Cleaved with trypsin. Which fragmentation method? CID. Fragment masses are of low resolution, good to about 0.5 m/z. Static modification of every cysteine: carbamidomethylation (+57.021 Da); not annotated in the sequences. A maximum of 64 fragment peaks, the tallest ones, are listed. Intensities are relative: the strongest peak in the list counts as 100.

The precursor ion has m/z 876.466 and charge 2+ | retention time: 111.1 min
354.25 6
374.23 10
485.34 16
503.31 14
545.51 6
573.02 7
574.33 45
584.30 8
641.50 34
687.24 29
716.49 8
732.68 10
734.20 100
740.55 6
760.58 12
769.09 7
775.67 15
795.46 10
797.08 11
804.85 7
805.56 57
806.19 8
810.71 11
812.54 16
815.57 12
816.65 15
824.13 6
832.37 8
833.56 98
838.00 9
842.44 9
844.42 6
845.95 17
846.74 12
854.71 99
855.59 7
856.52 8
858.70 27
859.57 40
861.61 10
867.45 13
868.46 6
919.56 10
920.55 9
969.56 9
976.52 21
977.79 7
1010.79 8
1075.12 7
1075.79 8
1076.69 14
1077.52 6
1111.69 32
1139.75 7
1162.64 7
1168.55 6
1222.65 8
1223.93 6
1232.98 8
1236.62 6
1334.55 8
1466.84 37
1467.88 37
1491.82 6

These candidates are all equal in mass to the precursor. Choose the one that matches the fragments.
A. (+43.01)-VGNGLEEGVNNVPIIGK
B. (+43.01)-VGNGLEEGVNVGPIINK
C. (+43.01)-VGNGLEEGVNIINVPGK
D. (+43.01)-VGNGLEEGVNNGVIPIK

Which one? B, (+43.01)-VGNGLEEGVNVGPIINK. b and y ions matched: 5 for A, 11 for B, 5 for C and 5 for D.

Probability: 85%
Assigned peaks: 374.23 is y3, 584.30 is y5, 641.50 is y6, 740.55 is y7, 854.71 is y8, 1010.79 is y10, 1139.75 is y11, 805.56 is y16^2, 1111.69 is b11, 1168.55 is b12, 1491.82 is b15, 354.25 is b4-NH3, 867.45 is parent-H2O^2, 855.59 is y8 isotope